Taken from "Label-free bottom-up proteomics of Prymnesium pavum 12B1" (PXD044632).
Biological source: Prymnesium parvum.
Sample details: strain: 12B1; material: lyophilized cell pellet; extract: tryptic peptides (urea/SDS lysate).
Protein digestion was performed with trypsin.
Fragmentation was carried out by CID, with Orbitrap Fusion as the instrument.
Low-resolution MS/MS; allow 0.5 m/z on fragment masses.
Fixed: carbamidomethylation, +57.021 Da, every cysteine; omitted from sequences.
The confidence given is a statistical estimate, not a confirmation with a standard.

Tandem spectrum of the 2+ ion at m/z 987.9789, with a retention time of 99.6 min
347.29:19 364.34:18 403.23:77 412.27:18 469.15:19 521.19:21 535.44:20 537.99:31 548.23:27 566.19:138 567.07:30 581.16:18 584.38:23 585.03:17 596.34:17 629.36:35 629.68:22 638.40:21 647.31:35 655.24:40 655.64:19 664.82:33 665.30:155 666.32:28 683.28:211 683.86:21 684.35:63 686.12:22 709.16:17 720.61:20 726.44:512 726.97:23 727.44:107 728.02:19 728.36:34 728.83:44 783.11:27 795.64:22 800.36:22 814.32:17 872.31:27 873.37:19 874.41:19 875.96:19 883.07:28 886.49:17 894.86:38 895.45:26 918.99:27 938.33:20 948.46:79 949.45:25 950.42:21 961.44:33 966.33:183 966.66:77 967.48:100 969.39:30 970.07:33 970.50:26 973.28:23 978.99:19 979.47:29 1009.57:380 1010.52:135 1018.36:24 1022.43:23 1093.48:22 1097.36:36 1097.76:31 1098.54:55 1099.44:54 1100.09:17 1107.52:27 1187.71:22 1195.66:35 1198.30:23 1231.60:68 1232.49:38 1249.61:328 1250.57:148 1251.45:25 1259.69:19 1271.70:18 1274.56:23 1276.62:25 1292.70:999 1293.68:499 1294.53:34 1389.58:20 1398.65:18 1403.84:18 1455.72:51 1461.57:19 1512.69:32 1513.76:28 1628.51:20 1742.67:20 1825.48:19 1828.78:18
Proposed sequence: VSFEGYPGEPWPPNALSK
How sure: 0.99
Other contenders: n/a
Modifications: none
Chemical formula: C93H131N21O27
Monoisotopic mass: 1973.9523 Da
Precursor error: -4.6 ppm
Source protein: tRNA-binding domain-containing protein (AB1Y20_002728, A0AB34J9X1)
Protein positions: 316-333
Taxon: Prymnesium parvum
Residues whose order the peaks leave open: V1-E4, G8-E9, P10-W11, P13-A15, L16-K18
Peak identities:
347.29: y3
629.36: y6
655.24: a6
665.30: b6-H2O
683.28: b6
726.44: y7
948.46: b9-H2O
949.45: b9-H2O isotope
966.33: b9
1009.57: y9
1010.52: y9 isotope
1195.66: y11
1231.60: b11-H2O
1232.49: b11-H2O isotope
1249.61: b11
1250.57: b11 isotope
1292.70: y12
1293.68: y12 isotope
1455.72: y13
1512.69: y14
1513.76: y14 isotope